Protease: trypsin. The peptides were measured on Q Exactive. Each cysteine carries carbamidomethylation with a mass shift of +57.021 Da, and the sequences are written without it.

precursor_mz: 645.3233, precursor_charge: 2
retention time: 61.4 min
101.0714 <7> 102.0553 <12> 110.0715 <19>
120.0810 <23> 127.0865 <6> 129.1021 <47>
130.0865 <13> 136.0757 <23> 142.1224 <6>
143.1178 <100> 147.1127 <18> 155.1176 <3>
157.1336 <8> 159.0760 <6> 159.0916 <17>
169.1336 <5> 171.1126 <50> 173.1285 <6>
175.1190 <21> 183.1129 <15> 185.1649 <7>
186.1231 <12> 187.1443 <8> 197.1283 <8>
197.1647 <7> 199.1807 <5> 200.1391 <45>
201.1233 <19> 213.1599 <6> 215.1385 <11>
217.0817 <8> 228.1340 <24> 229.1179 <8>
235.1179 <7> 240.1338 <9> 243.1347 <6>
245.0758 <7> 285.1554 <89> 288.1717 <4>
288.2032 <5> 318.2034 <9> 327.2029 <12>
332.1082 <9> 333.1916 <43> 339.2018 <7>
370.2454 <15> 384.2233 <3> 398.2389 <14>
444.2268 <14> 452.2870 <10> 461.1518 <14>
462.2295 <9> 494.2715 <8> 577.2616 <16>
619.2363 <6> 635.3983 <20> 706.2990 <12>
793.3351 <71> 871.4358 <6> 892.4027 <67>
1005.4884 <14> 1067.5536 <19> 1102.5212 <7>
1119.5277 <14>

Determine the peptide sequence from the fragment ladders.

Precursor neutral mass is 1288.632 Da (m/z 645.3233, charge state 2+).

We read the y series from the C-terminus, starting from water plus a proton (19.018):
y1 147.1127: +128.0949 = K
y2 333.1916: +186.0789 = W
y3 462.2295: +129.0379 = E
y4 577.2616: +115.0321 = D
y5 706.2990: +129.0374 = E
y6 793.3351: +87.0361 = S
y7 892.4027: +99.0676 = V
y8 1005.4884: +113.0857 = L/I
y9 1119.5277: +114.0393 = N
Whole peptide (MH+) minus the last y ion: 170.11 = a gap that fits A + V, or G + L/I (order open)

With a proton (1.007) as the starting point, the b ladder from the N-terminus reads:
b2 171.1126: +170.1053 = a gap that fits A + V, or G + L/I (order open)
b3 285.1554: +114.0428 = N
b4 398.2389: +113.0835 = L/I

That gives <170.1053>NLVSEDEWK; these steps do not settle the rest. L stands for leucine or isoleucine, which have the same mass.

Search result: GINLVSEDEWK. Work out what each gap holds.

The gap of 170.1053 is GI, calculated 170.106.
Calculated mass 1288.630 Da; observed 1288.632 Da.

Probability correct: 99%
Assigned peaks: 102.0553 is immonium E | 129.1021 is y1-H2O | 130.0865 is y1-NH3 | 143.1178 is a2 | 147.1127 is y1 | 159.0916 is immonium W | 171.1126 is b2 | 185.1649 is int LV-CO | 200.1391 is int IN-CO | 213.1599 is int LV | 217.0817 is int SE | 228.1340 is int IN | 245.0758 is int ED | 285.1554 is b3 | 327.2029 is int NLV | 332.1082 is int SED | 333.1916 is y2 | 370.2454 is a4 | 398.2389 is b4 | 444.2268 is y3-H2O | 461.1518 is int SEDE | 462.2295 is y3 | 577.2616 is y4 | 706.2990 is y5 | 793.3351 is y6 | 892.4027 is y7 | 1005.4884 is y8 | 1119.5277 is y9